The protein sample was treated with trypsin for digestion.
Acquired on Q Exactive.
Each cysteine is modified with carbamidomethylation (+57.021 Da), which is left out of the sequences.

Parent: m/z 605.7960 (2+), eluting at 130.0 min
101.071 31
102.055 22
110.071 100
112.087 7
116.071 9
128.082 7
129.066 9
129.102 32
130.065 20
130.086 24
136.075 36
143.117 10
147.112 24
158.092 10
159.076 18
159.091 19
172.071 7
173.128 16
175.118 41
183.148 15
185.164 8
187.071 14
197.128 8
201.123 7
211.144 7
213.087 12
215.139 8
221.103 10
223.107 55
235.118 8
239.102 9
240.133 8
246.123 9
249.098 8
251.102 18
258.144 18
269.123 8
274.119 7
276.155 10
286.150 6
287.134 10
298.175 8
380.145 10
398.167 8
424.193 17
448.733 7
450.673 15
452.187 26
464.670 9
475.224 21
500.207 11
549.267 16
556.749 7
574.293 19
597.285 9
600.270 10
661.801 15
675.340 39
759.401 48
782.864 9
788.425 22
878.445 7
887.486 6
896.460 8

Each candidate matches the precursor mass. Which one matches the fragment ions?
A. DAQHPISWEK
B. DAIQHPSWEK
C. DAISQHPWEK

It is A, DAQHPISWEK. b and y ions that find a matching peak: 8 for A, 4 for B and 3 for C.

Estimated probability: 0.99
Peaks accounted for: 147.11 = y1 +K, 276.16 = y2 +E, 549.27 = y4 +SW, 759.40 = y6 +PI, 896.46 = y7 +H, 448.73 = y7++, 187.07 = b2 +DA, 452.19 = b4 +QH, 129.10 = y1-H2O, 130.09 = y1-NH3, 258.14 = y2-H2O, 878.45 = y7-H2O, 159.08 = a2, 287.13 = a3, 424.19 = a4, 597.29 = prec-NH3++, 298.18 = internal PIS, 101.07 = imm Q, 102.06 = imm E, 110.07 = imm H, 159.09 = imm W